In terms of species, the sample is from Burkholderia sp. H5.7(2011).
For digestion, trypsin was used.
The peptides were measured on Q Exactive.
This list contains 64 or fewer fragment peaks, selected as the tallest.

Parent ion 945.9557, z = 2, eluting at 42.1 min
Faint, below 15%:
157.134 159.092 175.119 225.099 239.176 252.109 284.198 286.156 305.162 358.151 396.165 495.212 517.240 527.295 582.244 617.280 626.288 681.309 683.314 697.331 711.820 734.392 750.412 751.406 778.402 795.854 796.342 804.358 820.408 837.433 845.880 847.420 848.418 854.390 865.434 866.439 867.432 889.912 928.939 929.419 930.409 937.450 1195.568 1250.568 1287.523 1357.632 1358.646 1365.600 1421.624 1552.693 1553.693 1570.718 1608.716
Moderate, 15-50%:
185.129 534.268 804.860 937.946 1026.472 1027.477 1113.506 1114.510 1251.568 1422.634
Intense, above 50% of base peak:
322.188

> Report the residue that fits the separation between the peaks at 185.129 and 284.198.
A gap of 99.069 fits valine (V), residue mass 99.068.

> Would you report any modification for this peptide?
No.

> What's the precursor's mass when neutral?
The m/z less the proton mass (1.00728), all multiplied by 2, is 1889.897 Da.

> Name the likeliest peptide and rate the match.
1. LAVWGNHSPTMYPDFR (99%)

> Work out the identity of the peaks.
| m/z | ion |
|---|---|
| 157.134 | a2 |
| 159.092 | imm W |
| 175.119 | y1 |
| 185.129 | b2 |
| 225.099 | internal HS |
| 252.109 | internal NH |
| 284.198 | b3 |
| 286.156 | internal VW |
| 305.162 | y2-NH3 |
| 322.188 | y2 |
| 358.151 | internal WGN |
| 396.165 | internal GNHS |
| 495.212 | internal WGNH |
| 517.240 | y4-NH3 |
| 527.295 | b5 |
| 534.268 | y4 |
| 697.331 | y5 |
| 778.402 | b7 |
| 804.358 | y13²⁺ |
| 837.433 | a8 |
| 847.420 | b8-H2O |
| 865.434 | b8 |
| 929.419 | y7 |
| 1026.472 | y8 |
| 1113.506 | y9 |
| 1250.568 | y10 |
| 1357.632 | b12 |
| 1421.624 | y12 |
| 1552.693 | b14-NH3 |
| 1553.693 | b14-NH3 M+1 |

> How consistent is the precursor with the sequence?
Theoretical m/z 945.9514; mass error +4.5 ppm.

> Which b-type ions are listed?
b2, b3, b5, b7, b8 and b12.

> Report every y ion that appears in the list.
y1, y2, y4, y5, y7, y8, y9, y10, y12 and y13.